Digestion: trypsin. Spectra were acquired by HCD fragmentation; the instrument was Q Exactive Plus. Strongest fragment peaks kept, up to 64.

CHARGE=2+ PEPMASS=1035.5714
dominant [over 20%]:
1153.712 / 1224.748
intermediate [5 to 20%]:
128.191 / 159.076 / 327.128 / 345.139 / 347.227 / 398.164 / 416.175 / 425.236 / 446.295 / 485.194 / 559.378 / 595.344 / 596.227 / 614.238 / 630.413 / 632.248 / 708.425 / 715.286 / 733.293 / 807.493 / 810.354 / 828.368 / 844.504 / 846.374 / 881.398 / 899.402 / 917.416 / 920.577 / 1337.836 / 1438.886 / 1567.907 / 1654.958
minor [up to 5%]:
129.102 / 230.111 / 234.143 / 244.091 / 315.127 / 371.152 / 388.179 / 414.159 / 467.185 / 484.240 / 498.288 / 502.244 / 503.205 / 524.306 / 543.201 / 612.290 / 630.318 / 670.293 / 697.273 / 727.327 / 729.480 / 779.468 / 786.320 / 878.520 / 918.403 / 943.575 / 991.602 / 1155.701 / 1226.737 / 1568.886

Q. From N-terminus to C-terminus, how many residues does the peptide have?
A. Residue count: 21.

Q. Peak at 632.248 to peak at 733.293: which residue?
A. The observed gap, 101.045, agrees with the residue mass of threonine (T), 101.048.

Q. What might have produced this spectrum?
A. TGADASETLAPLVDVALVLSK
How sure: 99%
Competing matches: -

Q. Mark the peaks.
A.
mz,ion
1153.71,y11
1224.75,y12
1438.89,y14
1337.84,y13
899.40,b10-H2O
828.37,b9-H2O
345.14,b4
347.23,y3
416.18,b5
715.29,b8-H2O
917.42,b10
398.16,b5-H2O
1654.96,y16
614.24,b7-H2O
846.37,b9
1567.91,y15
630.41,y6
632.25,b7
844.50,y8
733.29,b8
595.34,int PLVDVA
425.24,int PLVD
446.30,y4
559.38,y5
327.13,b4-H2O
159.08,b2
485.19,b6-H2O
729.48,y7
234.14,y2
943.58,y9
524.31,int PLVDV
388.18,a5
315.13,int GADA
503.21,b6
230.11,b3
244.09,int GAD
129.10,y1-H2O

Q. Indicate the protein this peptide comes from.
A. phosphoglucomutase (alpha-D-glucose-1,6-bisphosphate-dependent) (AXG93_2956s1270, A0A176WDE1), residues 655 to 675; the same sequence is also encoded elsewhere (other genes: 1).

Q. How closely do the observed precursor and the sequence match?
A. m/z calculated: 1035.5701. Resulting error: +1.3 ppm.